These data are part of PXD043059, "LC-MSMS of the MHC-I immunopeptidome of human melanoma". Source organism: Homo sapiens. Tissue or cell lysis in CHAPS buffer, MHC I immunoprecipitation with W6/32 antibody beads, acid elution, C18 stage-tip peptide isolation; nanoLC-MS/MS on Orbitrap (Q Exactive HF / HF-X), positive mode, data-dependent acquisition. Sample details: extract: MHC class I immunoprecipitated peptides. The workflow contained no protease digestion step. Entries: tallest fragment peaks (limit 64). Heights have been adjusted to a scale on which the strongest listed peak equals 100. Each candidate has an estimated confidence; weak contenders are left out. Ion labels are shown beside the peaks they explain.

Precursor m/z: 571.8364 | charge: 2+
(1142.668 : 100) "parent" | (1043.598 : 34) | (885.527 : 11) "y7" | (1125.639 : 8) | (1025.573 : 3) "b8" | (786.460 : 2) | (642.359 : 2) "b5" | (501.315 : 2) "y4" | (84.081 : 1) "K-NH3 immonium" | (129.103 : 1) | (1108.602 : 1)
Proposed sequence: KEIRDINRV 90%
Mods: none
Calculated mass: 1141.6568 Da
Error: +1.3 ppm
Cleavages seen: 3 of 8
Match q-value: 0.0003
Protein match: Annexin A1 (ANXA1, P04083)
Position in protein: 147-155
Order taken from the database: K1-E2, I3-D5, I6-R8